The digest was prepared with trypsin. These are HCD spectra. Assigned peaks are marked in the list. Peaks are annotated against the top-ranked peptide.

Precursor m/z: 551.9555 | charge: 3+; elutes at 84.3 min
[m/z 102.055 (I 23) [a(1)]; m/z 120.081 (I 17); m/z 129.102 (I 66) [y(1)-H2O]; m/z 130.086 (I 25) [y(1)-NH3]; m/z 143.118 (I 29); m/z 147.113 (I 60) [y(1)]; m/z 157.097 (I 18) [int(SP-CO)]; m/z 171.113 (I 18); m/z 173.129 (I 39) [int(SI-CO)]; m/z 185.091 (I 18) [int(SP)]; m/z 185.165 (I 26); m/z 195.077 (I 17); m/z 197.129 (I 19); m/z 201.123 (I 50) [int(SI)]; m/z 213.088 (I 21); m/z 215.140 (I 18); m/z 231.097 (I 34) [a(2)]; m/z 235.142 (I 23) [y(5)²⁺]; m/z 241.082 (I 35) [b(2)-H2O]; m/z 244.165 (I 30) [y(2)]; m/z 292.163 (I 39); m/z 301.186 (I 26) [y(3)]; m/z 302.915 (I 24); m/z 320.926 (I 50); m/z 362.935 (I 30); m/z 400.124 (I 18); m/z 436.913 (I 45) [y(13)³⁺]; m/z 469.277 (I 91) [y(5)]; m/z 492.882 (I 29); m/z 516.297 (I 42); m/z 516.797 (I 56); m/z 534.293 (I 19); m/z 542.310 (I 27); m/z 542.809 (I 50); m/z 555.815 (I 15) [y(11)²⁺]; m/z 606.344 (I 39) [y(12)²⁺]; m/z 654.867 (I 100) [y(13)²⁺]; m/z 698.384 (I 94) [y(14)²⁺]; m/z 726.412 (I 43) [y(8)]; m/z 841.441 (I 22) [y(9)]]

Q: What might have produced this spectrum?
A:
- EESPTRIN[Deamidated]GSIPAGPK	99%